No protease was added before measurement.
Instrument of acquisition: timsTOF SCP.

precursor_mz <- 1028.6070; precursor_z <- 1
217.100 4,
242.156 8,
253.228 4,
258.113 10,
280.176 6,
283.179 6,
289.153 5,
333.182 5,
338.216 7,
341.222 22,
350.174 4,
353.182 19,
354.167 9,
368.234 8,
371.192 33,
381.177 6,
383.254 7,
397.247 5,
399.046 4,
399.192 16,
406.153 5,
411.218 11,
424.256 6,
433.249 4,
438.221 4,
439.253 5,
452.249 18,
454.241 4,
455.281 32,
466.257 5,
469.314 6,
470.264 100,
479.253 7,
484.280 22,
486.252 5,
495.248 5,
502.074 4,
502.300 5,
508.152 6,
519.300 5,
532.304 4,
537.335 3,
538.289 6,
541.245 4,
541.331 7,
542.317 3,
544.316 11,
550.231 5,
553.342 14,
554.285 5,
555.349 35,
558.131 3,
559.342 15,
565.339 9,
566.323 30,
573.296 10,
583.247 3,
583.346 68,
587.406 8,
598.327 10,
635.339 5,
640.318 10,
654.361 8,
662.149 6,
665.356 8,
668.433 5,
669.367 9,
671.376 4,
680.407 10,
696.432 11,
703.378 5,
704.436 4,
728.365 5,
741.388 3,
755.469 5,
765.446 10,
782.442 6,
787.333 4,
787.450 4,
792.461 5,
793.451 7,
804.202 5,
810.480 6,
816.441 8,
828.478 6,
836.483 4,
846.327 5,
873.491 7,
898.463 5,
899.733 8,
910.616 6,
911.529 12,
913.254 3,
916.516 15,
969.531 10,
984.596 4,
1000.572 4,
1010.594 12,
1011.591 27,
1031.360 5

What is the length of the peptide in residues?
Its length is 9 residues.

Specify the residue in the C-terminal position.
Valine, written V.

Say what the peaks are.
| m/z | ion |
|---|---|
| 333.182 | y3 |
| 559.342 | y5 |
| 816.441 | y7 |
| 341.222 | b3 |
| 470.264 | b4 |
| 583.346 | b5 |
| 696.432 | b6 |
| 810.480 | b7 |
| 911.529 | b8 |
| 541.331 | y5-H2O |
| 542.317 | y5-NH3 |
| 671.376 | y6-NH3 |
| 452.249 | b4-H2O |
| 565.339 | b5-H2O |
| 566.323 | b5-NH3 |
| 792.461 | b7-H2O |
| 793.451 | b7-NH3 |
| 555.349 | a5 |
| 668.433 | a6 |
| 1010.594 | precursor-H2O |
| 1011.591 | precursor-NH3 |
| 353.182 | internal IQE-H2O |
| 371.192 | internal IQE |
| 484.280 | internal IQEL |

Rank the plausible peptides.
VIQELINTV
Estimated probability: 99%

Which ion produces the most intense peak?
It is b4 at m/z 470.264: the first 4 residues (VIQE), charge 1+.